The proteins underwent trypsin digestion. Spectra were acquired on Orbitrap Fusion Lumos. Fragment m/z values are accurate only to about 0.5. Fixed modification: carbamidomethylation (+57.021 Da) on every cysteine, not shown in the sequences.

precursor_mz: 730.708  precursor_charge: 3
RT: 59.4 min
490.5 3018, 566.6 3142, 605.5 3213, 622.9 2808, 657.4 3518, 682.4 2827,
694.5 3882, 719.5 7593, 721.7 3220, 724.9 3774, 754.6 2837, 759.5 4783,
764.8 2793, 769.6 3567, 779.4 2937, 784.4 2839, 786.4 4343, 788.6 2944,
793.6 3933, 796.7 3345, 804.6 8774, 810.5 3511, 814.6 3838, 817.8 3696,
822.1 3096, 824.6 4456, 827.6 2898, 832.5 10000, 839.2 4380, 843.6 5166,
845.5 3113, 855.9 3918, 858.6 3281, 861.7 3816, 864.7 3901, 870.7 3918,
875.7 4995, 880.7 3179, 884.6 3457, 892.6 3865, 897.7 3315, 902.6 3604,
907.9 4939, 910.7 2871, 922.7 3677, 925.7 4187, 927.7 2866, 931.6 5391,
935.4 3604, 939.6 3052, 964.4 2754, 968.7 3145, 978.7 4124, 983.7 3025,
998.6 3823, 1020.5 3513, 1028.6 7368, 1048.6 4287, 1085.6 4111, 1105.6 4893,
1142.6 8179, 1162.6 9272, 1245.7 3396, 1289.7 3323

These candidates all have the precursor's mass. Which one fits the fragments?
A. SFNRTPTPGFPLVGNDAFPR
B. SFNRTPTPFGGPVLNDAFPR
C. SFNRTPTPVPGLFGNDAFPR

B

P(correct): 0.99
Peak labels: y4 = 490.5, y6 = 719.5, p-H2O+++ = 724.9, b7 = 804.6, y7 = 832.5, y16++ = 843.6, y8 = 931.6, y18++ = 978.7, y9 = 1028.6, b9 = 1048.6, y10 = 1085.6, b10 = 1105.6, y11 = 1142.6, b11 = 1162.6, y12 = 1289.7